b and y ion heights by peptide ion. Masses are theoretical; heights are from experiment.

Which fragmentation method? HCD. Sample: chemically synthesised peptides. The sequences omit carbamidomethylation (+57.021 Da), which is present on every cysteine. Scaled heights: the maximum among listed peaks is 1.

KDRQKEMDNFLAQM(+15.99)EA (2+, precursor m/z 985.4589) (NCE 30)
802.90;1.000[b13++] 366.13;0.931[y3] 738.87;0.638[b12++]
1031.49;0.621[b8] 703.35;0.535[b11++] 876.41;0.448[b14++]
940.94;0.414[b15++] 494.19;0.310[y4] 646.81;0.259[b10++]
785.43;0.259[b6] 1405.69;0.259[b11] 565.23;0.224[y5]
656.38;0.224[b5] 1476.73;0.224[b12] 916.47;0.172[b7]
1292.61;0.172[b10] 1145.54;0.155[b9] 863.90;0.138[y14++]
400.23;0.121[b3] 678.31;0.121[y6] 219.10;0.086[y2]
939.42;0.086[y8] 825.38;0.069[y7] 244.13;0.052[b2]
528.29;0.052[b4] 573.27;0.052[b9++]

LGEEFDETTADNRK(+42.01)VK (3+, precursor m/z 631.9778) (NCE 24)
890.92;1.000[y15++] 733.37;0.450[y12++] 797.89;0.420[y13++]
862.41;0.360[y14++] 659.83;0.260[y11++] 171.11;0.120[b2]
602.32;0.090[y10++] 300.16;0.070[b3] 429.20;0.060[b4]
537.80;0.060[y9++] 343.72;0.030[y5++] 487.27;0.020[y8++]
576.27;0.020[b5] 686.43;0.020[y5]

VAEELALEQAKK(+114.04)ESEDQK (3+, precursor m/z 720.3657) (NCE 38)
171.11;1.000[b2] 275.17;0.420[y2] 977.45;0.410[y7]
606.27;0.330[y5] 735.32;0.310[y6] 1105.55;0.310[y8]
1176.59;0.290[y9] 300.16;0.240[b3] 390.20;0.240[y3]
809.41;0.220[y13++] 147.11;0.190[y1] 773.89;0.180[y12++]
717.35;0.160[y11++] 1433.69;0.160[y11] 1304.64;0.130[y10]
429.20;0.110[b4] 519.24;0.090[y4] 865.95;0.090[y14++]
1546.77;0.080[y12] 994.99;0.060[y16++] 588.80;0.050[y9++]
553.28;0.040[y8++] 930.47;0.040[y15++] 1617.81;0.040[y13]
613.32;0.030[b6] 652.83;0.030[y10++] 885.45;0.030[b15++]

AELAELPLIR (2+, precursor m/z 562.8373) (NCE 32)
498.34;1.000[y4] 811.50;0.980[y7] 201.09;0.820[b2]
740.47;0.690[y6] 314.17;0.530[b3] 924.59;0.490[y8]
611.42;0.460[y5] 175.12;0.190[y1] 385.21;0.110[b4]
514.25;0.090[b5] 288.20;0.030[y2] 306.22;0.020[y5++]
401.29;0.020[y3] 1053.63;0.020[y9]

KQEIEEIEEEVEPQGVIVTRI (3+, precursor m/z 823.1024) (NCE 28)
982.60;1.000[y9] 491.81;0.710[y9++] 757.49;0.390[y7]
601.40;0.260[y5] 999.50;0.210[b8] 1257.58;0.210[b10]
488.32;0.190[y4] 870.46;0.190[b7] 1128.54;0.190[b9]
1111.65;0.180[y10] 885.55;0.110[y8] 564.77;0.100[b9++]
629.30;0.100[b10++] 757.37;0.100[b6] 389.25;0.080[y3]
499.29;0.080[b4] 628.33;0.080[b5] 1356.65;0.080[b11]
700.47;0.070[y6] 1210.72;0.060[y11] 1485.70;0.060[b12]
288.20;0.050[y2]

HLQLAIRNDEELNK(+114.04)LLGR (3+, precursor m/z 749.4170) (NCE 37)
998.55;1.000[y16++] 1055.09;0.790[y17++] 251.15;0.760[b2]
934.52;0.260[y15++] 175.12;0.220[y1] 1185.66;0.210[y9]
877.98;0.180[y14++] 1056.62;0.160[y8] 345.22;0.120[y3]
458.31;0.120[y4] 232.14;0.110[y2] 927.57;0.100[y7]
700.45;0.090[y5] 814.49;0.090[y6] 1414.73;0.080[y11]
379.21;0.060[b3] 842.46;0.060[y13++] 1300.69;0.060[y10]
531.30;0.040[b9++] 563.33;0.040[b5] 785.92;0.040[y12++]
492.29;0.030[b4] 595.82;0.030[b10++] 1061.59;0.030[b9]
676.41;0.020[b6]

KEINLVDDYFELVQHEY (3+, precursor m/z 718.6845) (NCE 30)
448.18;1.000[y3] 675.31;0.980[y5] 1090.54;0.890[b9]
788.39;0.810[y6] 927.48;0.780[b8] 917.44;0.650[y7]
576.24;0.590[y4] 598.36;0.520[b5] 1064.50;0.300[y8]
697.42;0.290[b6] 182.08;0.280[y1] 1237.61;0.180[b10]
683.83;0.160[b11++] 1366.65;0.160[b11] 812.45;0.140[b7]
986.99;0.130[b16++] 371.23;0.120[b3] 464.24;0.110[b8++]
485.27;0.110[b4] 532.76;0.110[y8++] 338.16;0.100[y5++]
349.22;0.090[b6++] 394.70;0.090[y6++] 619.31;0.080[b10++]
545.77;0.070[b9++] 243.14;0.050[b4++] 311.12;0.050[y2]
922.46;0.050[b15++] 740.37;0.040[b12++] 258.14;0.030[b2]
459.22;0.030[y7++] 406.73;0.020[b7++] 1227.57;0.020[y9]

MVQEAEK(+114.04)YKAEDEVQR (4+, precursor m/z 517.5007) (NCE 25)
646.32;1.000[y5] 612.96;0.810[y14+++] 645.99;0.810[y15+++]
790.39;0.510[y12++] 303.18;0.500[y2] 854.91;0.490[y13++]
402.25;0.430[y3] 569.28;0.430[y9++] 231.12;0.340[b2]
690.35;0.270[y10++] 846.40;0.240[y7] 527.26;0.210[y12+++]
754.87;0.180[y11++] 487.75;0.160[y8++] 531.29;0.160[y4]
833.37;0.160[b13++] 488.22;0.140[b4] 175.12;0.110[y1]
768.85;0.110[b12++] 460.57;0.100[y10+++] 775.36;0.100[y6]
359.17;0.090[b3] 503.58;0.080[y11+++] 559.25;0.080[b5]
570.28;0.070[y13+++] 688.30;0.050[b6]

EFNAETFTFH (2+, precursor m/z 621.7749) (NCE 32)
156.08;1.000[y1] 277.12;0.480[b2] 652.31;0.410[y5]
303.15;0.370[y2] 404.19;0.310[y3] 781.35;0.270[y6]
852.39;0.200[y7] 391.16;0.070[b3] 462.20;0.060[b4]

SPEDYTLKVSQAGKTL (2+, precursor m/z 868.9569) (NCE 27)
803.41;1.000[b15++] 752.89;0.670[b14++] 429.16;0.490[b4]
704.39;0.280[y7] 931.56;0.270[y9] 1033.52;0.270[b9]
185.09;0.220[b2] 418.27;0.220[y4] 825.44;0.220[y15++]
1145.69;0.220[y11] 592.22;0.210[b5] 314.13;0.180[b3]
489.30;0.180[y5] 693.27;0.180[b6] 806.36;0.170[b7]
1044.64;0.160[y10] 1319.65;0.160[b12] 776.91;0.140[y14++]
233.15;0.130[y2] 1376.67;0.130[b13] 361.24;0.120[y3]
934.45;0.120[b8] 1308.75;0.120[y12] 712.39;0.110[y13++]
654.88;0.090[y12++] 1120.55;0.090[b10] 1248.61;0.090[b11]
1423.78;0.090[y13] 1552.82;0.060[y14] 1504.76;0.050[b14]
617.36;0.040[y6] 132.10;0.020[y1] 660.33;0.020[b12++]
688.84;0.020[b13++]

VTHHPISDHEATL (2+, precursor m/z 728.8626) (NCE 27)
612.79;1.000[b11++] 982.48;0.850[y9] 577.27;0.840[b10++]
663.32;0.760[b12++] 475.24;0.700[b4] 338.18;0.440[b3]
1119.54;0.270[y10] 512.75;0.190[b9++] 628.80;0.180[y11++]
887.44;0.170[b8] 679.33;0.160[y12++] 1024.50;0.150[b9]
233.15;0.110[y2] 685.38;0.100[b6] 570.29;0.090[y5]
560.28;0.080[y10++]

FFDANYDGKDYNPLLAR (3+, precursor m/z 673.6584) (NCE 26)
862.92;1.000[y15++] 569.38;0.360[y5] 805.40;0.270[y14++]
769.88;0.230[y13++] 936.45;0.190[y16++] 295.14;0.170[b2]
410.17;0.160[b3] 712.86;0.160[y12++] 631.33;0.120[y11++]
285.19;0.100[y5++] 961.51;0.100[y8] 573.82;0.090[y10++]
683.42;0.080[y6] 359.24;0.070[y3] 846.48;0.060[y7]
246.16;0.050[y2] 472.32;0.040[y4] 1146.63;0.040[y10]
175.12;0.030[y1] 481.21;0.030[b4] 1261.65;0.030[y11]
595.25;0.020[b5] 342.21;0.010[y6++] 545.31;0.010[y9++]
587.25;0.010[b10++] 758.31;0.010[b6] 1089.61;0.010[y9]
1173.48;0.010[b10] 1336.55;0.010[b11]

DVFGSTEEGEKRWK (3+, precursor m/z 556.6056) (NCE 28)
727.36;1.000[y12++] 653.82;0.390[y11++] 215.10;0.150[b2]
625.31;0.080[y10++] 581.80;0.030[y9++] 362.17;0.010[b3]
617.39;0.010[y4] 803.45;0.010[y6]